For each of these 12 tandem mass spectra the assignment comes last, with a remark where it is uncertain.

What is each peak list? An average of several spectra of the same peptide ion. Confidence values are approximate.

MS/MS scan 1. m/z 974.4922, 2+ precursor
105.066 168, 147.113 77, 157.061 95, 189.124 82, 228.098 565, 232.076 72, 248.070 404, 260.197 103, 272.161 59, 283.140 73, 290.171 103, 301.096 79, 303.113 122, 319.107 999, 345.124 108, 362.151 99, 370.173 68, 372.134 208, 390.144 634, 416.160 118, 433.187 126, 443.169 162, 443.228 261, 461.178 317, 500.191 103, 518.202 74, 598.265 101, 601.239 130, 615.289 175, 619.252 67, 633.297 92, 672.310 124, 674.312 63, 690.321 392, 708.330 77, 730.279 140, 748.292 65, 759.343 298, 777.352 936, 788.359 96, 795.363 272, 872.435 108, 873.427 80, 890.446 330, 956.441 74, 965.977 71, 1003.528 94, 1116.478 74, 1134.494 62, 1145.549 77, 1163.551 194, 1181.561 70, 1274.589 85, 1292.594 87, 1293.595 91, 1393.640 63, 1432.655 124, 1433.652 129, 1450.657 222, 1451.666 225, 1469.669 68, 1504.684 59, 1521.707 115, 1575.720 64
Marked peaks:
- y1, 147.113
- y2, 260.197
- y12, 1451.666
- b14, 1575.720
- b14²⁺, 788.359
- y12-H2O, 1433.652
- precursor-NH3²⁺, 965.977
Candidate sequences:
1. NLGVINGRNYDDEDILK, high

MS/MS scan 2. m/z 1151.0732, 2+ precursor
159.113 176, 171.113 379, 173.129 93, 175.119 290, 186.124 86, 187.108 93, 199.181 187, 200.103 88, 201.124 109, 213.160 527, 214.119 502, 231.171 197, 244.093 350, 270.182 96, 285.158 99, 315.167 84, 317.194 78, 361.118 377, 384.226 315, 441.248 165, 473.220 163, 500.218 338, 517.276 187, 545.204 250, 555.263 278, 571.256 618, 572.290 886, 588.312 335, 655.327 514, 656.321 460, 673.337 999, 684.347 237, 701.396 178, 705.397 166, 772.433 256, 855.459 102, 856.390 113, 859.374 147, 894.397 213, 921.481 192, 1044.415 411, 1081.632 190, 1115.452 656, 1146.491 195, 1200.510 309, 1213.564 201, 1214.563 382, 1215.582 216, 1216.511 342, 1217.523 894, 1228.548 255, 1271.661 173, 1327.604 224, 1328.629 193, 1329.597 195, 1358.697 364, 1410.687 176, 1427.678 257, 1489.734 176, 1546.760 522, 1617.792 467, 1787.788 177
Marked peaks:
- y1, 175.119
- y3, 317.194
- y5, 517.276
- y6, 588.312
- y7, 701.396
- y8, 772.433
- y12, 1271.661
- y13, 1358.697
- y14, 1489.734
- y15, 1546.760
- b6, 656.321
Candidate sequences:
1. N[+0.9840]DIAQLVGMSEQEIALAAEAAR, very high

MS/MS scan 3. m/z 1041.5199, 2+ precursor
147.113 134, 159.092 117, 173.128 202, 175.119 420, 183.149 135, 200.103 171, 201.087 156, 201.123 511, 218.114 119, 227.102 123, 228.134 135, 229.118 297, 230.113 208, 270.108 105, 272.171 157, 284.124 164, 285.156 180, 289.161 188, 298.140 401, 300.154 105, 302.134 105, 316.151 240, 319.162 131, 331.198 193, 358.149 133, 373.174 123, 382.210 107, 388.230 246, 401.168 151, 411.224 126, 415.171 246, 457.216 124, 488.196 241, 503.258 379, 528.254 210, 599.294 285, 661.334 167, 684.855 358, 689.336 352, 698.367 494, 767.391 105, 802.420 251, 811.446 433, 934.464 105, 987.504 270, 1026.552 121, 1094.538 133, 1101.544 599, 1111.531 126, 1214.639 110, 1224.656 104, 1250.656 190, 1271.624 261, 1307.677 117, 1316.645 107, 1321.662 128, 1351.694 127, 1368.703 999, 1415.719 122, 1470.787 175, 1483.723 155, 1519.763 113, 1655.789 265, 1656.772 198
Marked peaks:
- y2, 218.114
- y3, 319.162
- b3, 415.171
- b4, 528.254
- b5, 599.294
- b6, 698.367
- b7, 811.446
- b12, 1250.656
- b13, 1307.677
- b15²⁺, 767.391
- y2-H2O, 200.103
- y2-NH3, 201.087
- y3-NH3, 302.134
- internal GIG, 228.134
- internal PGD, 270.108
- internal GPE, 284.124
- internal PEVM, 457.216
Candidate sequences:
1. NYHIAVLPGDGIGPEVMTQA, very high

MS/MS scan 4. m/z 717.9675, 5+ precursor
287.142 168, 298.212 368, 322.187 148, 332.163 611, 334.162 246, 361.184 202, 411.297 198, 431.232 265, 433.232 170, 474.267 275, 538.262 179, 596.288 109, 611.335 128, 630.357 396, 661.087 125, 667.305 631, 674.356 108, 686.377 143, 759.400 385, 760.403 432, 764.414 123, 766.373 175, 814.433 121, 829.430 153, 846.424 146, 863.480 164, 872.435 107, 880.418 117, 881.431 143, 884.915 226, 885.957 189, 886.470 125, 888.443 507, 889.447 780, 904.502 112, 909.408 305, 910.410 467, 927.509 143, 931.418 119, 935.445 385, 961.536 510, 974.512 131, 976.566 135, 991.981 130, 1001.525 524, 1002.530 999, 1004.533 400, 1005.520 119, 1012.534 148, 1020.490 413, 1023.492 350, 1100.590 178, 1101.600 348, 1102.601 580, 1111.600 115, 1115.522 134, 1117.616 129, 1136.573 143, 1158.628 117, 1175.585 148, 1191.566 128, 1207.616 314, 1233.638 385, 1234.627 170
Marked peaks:
- y4, 538.262
- y5, 667.305
- y6, 766.373
- y7, 880.418
- b22³⁺, 764.414
- b11-NH3, 1004.533
- b21-H2O²⁺, 1101.600
- b11-NH3 M+1, 1005.520
Candidate sequences:
1. NPDIVAGVAALKDHRPYVVGFAAETNNVEEYAR, low

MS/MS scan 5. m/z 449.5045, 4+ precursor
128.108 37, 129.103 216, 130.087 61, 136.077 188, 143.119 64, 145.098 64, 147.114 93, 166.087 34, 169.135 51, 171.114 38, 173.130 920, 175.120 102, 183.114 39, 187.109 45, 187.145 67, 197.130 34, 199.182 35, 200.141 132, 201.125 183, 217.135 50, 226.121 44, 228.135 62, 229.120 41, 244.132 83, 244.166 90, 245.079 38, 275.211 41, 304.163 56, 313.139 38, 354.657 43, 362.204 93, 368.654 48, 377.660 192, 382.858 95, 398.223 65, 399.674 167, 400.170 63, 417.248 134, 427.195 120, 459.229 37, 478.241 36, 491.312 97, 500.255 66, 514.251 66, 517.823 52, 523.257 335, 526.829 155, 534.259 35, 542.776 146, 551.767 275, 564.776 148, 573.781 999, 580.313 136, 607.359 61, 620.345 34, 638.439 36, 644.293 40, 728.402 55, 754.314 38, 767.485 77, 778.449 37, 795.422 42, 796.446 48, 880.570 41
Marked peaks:
- y1, 147.114
- y2, 275.211
- y5, 638.439
- y6, 767.485
- y7, 880.570
- y8²⁺, 491.312
- y9²⁺, 526.829
- b2, 228.135
- b6, 644.293
- y1-H2O, 129.103
- y1-NH3, 130.087
- y9-H2O²⁺, 517.823
- a2, 200.141
Candidate sequences:
1. NLTADEVATLEHLLKK, high

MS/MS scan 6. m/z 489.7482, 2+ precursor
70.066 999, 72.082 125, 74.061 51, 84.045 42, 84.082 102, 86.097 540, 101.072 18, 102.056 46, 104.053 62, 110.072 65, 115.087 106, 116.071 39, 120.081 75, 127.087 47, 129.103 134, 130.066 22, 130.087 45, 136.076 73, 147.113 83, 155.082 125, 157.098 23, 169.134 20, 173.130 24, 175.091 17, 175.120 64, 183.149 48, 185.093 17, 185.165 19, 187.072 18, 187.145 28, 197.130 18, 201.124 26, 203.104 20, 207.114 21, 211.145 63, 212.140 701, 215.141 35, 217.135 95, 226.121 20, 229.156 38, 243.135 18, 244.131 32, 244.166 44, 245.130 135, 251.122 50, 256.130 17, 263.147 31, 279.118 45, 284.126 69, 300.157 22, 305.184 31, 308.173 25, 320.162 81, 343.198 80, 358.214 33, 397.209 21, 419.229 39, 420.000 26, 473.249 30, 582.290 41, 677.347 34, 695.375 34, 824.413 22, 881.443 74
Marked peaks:
- y1, 147.113
- y3, 305.184
- y4, 419.229
- y5, 582.290
- y6, 695.375
- y7, 824.413
- y8, 881.443
- b2, 155.082
- b3, 284.126
- b4, 397.209
- y1-H2O, 129.103
- y1-NH3, 130.087
- a2, 127.087
- a3, 256.130
- internal GE, 187.072
- internal EL-CO, 215.141
- internal EL, 243.135
- internal GEL, 300.157
- imm(P), 70.066
- imm(T), 74.061
- imm(E-H2O), 84.045
- imm(K-NH3), 84.082
- imm(L/I), 86.097
- imm(E), 102.056
- imm(Y), 136.076
Candidate sequences:
1. PGELYNGTK, very high

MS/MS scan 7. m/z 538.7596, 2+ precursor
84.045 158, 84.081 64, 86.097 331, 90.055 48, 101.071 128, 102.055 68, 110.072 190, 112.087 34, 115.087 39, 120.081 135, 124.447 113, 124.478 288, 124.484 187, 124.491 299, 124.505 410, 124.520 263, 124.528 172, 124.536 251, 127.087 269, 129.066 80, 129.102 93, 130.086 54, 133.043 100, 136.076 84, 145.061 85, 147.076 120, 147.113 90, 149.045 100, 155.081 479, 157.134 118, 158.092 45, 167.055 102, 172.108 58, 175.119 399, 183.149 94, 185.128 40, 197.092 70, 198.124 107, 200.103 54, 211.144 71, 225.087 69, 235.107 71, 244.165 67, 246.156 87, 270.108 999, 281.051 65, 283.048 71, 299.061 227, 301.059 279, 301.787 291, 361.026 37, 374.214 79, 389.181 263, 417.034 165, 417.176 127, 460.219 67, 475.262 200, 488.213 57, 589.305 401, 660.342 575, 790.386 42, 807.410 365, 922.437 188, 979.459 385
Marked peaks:
- y1, 175.119
- y2, 246.156
- y3, 374.214
- y4, 475.262
- y5, 589.305
- y6, 660.342
- y7, 807.410
- y8, 922.437
- y9, 979.459
- b2, 155.081
- b3, 270.108
- b4, 417.176
- b5, 488.213
- y1-NH3, 158.092
- y7-NH3, 790.386
- a2, 127.087
- a4, 389.181
- a5, 460.219
- internal QA-CO, 172.108
- internal QA, 200.103
- imm(Q-NH3), 84.045
- imm(Q), 101.071
- imm(R-NH3), 112.087
- imm(F), 120.081
Candidate sequences:
1. PGDFANTQAR, very high

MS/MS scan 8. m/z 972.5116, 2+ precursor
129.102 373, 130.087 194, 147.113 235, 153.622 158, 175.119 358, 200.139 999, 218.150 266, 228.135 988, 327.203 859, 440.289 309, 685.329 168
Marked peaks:
- y1, 147.113
- y2, 218.150
- b2, 228.135
- b3, 327.203
- b4, 440.289
- y1-H2O, 129.102
- y1-NH3, 130.087
- a2, 200.139
Candidate sequences:
1. NIVIFTHNHC[+57.0215]LTYIAK, high

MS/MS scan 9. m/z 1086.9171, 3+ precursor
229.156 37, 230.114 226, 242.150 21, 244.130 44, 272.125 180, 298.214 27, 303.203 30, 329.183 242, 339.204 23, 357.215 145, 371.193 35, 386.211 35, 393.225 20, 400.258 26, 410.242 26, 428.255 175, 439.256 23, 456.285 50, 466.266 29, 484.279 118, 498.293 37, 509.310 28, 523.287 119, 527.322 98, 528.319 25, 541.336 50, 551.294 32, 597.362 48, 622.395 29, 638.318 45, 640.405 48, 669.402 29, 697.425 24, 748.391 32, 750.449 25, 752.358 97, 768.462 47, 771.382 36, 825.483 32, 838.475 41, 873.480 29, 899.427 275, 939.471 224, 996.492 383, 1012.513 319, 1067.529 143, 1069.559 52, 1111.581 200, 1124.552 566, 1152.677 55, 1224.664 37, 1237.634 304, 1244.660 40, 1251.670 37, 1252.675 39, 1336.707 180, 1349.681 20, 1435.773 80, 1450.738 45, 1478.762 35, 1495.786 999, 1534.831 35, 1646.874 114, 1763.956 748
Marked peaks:
- y3, 303.203
- y4, 466.266
- y5, 523.287
- y6, 638.318
- y7, 752.358
- y8, 899.427
- y9, 1012.513
- y10, 1111.581
- y11, 1224.664
- y14, 1495.786
- y14²⁺, 748.391
- b16, 1763.956
- y2-NH3, 229.156
- b16-H2O²⁺, 873.480
- internal VGD, 272.125
- internal EVK-H2O, 339.204
- internal EVK, 357.215
- internal LDVK, 456.285
Candidate sequences:
1. N[+0.9840]GRILENGEVKPLDVKVGDIVIFNDGYGVK, low
2. NGRILEN[+0.9840]GEVKPLDVKVGDIVIFNDGYGVK, low
Localization is not certain.

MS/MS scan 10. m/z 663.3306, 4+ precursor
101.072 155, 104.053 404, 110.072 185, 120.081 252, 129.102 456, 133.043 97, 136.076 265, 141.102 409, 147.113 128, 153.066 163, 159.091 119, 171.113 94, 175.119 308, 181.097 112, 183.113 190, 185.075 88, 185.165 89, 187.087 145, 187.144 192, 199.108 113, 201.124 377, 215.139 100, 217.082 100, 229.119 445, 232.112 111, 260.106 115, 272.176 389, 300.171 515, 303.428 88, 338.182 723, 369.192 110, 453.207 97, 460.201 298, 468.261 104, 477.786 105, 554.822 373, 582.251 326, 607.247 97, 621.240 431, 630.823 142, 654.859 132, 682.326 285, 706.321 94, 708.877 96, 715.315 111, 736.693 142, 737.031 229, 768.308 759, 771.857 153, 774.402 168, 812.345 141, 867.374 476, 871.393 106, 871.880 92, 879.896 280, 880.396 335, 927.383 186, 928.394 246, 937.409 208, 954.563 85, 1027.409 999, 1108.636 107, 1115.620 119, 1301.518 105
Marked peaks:
- y1, 175.119
- y8, 954.563
- y8²⁺, 477.786
- y10, 1108.636
- y10²⁺, 554.822
- y19³⁺, 736.693
- y20³⁺, 774.402
- imm(M), 104.053
- imm(H), 110.072
- imm(Y), 136.076
- y19³⁺ M+1, 737.031
Candidate sequences:
1. MPTIYGVM[+15.9949]THEEHPGPDVLLLER, moderate
2. M[+15.9949]PTIYGVMTHEEHPGPDVLLLER, very low
Localization is not certain.

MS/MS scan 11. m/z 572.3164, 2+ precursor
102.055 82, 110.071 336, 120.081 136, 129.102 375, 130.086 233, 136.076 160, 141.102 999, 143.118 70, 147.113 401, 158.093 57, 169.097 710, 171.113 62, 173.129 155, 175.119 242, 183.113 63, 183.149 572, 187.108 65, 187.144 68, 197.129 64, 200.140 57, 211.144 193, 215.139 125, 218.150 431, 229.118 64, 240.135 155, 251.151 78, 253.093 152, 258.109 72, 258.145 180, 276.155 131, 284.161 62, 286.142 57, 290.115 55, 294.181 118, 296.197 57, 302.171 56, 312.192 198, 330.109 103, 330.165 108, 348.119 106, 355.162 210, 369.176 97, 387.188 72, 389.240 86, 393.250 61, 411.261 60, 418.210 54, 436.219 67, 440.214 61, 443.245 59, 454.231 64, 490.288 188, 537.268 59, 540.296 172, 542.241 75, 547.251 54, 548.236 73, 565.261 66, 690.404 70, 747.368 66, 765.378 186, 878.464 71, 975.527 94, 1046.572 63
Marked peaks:
- y1, 147.113
- y2, 276.155
- y3, 389.240
- y4, 490.288
- y6, 690.404
- y10, 1046.572
- b2, 169.097
- b3, 240.135
- b4, 355.162
- b5, 454.231
- y1-H2O, 129.102
- y1-NH3, 130.086
- y2-H2O, 258.145
- b5-H2O, 436.219
- b6-H2O, 537.268
- a2, 141.102
- internal AAD, 258.109
- internal TVT-H2O, 284.161
- internal ADV, 286.142
- internal TVT, 302.171
- internal ADVT, 387.188
- internal VTLE, 443.245
- imm(E), 102.055
Candidate sequences:
1. PAADVTVTLEK, very high

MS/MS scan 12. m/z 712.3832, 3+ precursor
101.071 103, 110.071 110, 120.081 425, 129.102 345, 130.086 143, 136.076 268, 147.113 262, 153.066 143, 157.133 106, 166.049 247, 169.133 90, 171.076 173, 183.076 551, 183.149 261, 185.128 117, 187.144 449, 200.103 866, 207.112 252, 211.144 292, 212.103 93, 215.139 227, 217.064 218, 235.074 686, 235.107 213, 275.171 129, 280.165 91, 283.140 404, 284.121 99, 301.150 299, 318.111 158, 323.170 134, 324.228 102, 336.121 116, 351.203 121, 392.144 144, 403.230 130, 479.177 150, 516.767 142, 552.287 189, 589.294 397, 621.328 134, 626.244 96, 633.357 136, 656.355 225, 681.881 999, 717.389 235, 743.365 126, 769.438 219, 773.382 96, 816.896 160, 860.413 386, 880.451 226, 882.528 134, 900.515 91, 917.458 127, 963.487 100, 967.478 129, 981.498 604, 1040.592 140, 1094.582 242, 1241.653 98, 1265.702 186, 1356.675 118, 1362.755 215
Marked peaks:
- y1, 147.113
- y6, 656.355
- y7, 769.438
- y8, 882.528
- y10, 1040.592
- y12, 1265.702
- y12²⁺, 633.357
- y13, 1362.755
- y13²⁺, 681.881
- y17²⁺, 900.515
- b2, 235.074
- b3, 336.121
- b7, 773.382
- y1-H2O, 129.102
- y1-NH3, 130.086
- b2-CH4SO, 171.076
- b2-H2O, 217.064
- b3-H2O, 318.111
- internal PPQ, 323.170
- internal PII, 324.228
- imm(Q), 101.071
- imm(H), 110.071
Candidate sequences:
1. M[+15.9949]STPIINPPQSAILGMHAIK, very high

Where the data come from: Taxon: Escherichia coli. Tandem mass spectra were obtained by HCD.